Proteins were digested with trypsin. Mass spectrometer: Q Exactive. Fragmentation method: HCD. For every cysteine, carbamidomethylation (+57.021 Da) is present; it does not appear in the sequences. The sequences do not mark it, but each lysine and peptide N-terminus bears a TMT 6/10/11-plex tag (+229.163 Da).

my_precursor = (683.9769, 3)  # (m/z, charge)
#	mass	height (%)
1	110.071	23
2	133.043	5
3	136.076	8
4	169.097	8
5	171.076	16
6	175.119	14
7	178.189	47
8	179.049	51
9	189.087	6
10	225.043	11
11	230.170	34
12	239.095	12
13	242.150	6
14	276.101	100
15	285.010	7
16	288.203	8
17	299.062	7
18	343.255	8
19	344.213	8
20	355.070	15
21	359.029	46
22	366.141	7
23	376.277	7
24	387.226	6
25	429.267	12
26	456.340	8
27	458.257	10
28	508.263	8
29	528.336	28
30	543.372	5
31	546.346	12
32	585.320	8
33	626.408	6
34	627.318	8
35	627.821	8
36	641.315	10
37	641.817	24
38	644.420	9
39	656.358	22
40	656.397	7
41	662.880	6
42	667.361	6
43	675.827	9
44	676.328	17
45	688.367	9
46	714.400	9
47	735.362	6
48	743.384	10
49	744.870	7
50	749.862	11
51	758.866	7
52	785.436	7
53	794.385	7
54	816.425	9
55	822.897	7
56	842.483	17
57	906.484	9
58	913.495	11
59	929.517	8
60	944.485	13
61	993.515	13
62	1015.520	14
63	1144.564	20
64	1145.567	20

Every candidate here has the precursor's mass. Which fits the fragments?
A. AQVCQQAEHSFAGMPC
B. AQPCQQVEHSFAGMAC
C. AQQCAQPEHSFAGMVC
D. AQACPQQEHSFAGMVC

Selected: A, AQVCQQAEHSFAGMPC.

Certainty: 99%
Matched peaks: 110.071 -> imm H; 133.043 -> imm C(cam); 179.049 -> y1; 230.170 -> whole tag; 276.101 -> y2; 429.267 -> b2; 528.336 -> b3; 641.315 -> b9++; 675.827 -> b10-H2O++; 688.367 -> b4; 816.425 -> b5; 944.485 -> b6; 1015.520 -> b7; 1144.564 -> b8; 1145.567 -> b8 M+1